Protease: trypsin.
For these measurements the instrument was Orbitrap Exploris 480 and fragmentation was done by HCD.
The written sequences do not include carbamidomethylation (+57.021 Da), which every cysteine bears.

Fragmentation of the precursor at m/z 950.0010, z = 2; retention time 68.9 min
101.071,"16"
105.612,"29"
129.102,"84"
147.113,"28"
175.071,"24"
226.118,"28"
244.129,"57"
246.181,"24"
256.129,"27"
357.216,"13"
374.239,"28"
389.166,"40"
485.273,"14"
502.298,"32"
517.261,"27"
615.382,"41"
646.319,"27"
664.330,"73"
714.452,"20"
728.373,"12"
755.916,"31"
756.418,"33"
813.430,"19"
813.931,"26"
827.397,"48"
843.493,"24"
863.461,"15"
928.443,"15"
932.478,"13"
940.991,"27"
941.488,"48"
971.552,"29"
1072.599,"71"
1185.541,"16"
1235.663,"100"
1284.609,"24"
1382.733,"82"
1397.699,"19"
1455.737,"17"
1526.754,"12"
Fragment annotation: 147.113 y1 | 246.181 y2 | 374.239 y3 | 502.298 y4 | 615.382 y5 | 714.452 y6 | 843.493 y7 | 971.552 y8 | 1072.599 y9 | 1235.663 y10 | 1382.733 y11 | 755.916 y12^2 | 813.430 y13^2 | 175.071 b2 | 389.166 b4 | 517.261 b5 | 664.330 b6 | 827.397 b7 | 928.443 b8 | 1185.541 b10 | 1284.609 b11 | 1397.699 b12 | 129.102 y1-H2O | 357.216 y3-NH3 | 485.273 y4-NH3 | 256.129 b3-H2O | 646.319 b6-H2O | 940.991 precursor-H2O^2 | 941.488 precursor-NH3^2 | 244.129 internal DK | 101.071 imm Q | 756.418 y12^2 M+1 | 813.931 y13^2 M+1
Leading candidate: SSVDKFYTQEVLQQVK
P(correct): 0.99
Runners-up: nothing close
Elemental formula: C85H135N21O28 | Share of listed intensity explained: 90% | Backbone bonds with an ion: 14 of 15 | Precursor neutral mass: 1897.987 Da